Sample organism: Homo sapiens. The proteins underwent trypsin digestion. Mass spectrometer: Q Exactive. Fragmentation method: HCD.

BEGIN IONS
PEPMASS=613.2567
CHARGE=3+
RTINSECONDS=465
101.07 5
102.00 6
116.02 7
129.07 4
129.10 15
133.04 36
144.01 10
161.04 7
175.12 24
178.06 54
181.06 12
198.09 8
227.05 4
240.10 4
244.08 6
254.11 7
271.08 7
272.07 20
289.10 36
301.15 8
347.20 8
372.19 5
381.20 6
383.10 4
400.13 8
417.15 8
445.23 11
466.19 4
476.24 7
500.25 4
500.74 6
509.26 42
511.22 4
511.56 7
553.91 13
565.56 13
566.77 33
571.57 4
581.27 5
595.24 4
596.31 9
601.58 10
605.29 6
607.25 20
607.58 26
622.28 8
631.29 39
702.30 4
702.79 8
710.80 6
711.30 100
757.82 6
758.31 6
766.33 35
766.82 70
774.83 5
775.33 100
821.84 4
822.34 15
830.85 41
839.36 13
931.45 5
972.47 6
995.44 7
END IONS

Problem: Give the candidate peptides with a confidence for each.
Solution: C[Carbamidomethyl]QQC[Carbamidomethyl]EDQQREEATR (prob. 0.99)

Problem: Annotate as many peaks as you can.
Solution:
101.07  immonium Q
133.04  a_1
175.12  y_1
271.08  b_2-H2O
272.07  b_2-NH3
289.10  b_2
347.20  y_3
381.20  y_6²⁺
400.13  b_3-NH3
417.15  b_3
445.23  y_7²⁺
476.24  y_4
500.25  y_8-H2O²⁺
500.74  y_8-NH3²⁺
509.26  y_8²⁺
566.77  y_9²⁺
605.29  y_5
607.25  prec-H2O³⁺
607.58  prec-NH3³⁺
622.28  y_10-H2O²⁺
631.29  y_10²⁺
702.30  y_11-H2O²⁺
702.79  y_11-NH3²⁺
711.30  y_11²⁺
766.33  y_12-H2O²⁺
766.82  y_12-NH3²⁺
775.33  y_12²⁺
830.85  y_13-NH3²⁺
839.36  y_13²⁺

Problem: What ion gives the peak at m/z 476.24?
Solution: The ion observed at m/z 476.24 is y_4. It represents the last 4 residues (EATR), charge 1+.

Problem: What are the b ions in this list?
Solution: b2 and b3.

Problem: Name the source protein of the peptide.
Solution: Sarcolemmal membrane-associated protein (SLMAP, Q14BN4), residues 641 to 654.

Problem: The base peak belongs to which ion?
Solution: Ion y_11²⁺ is the peak at m/z 711.30: the last 11 residues (CEDQQREEATR), charge 2+.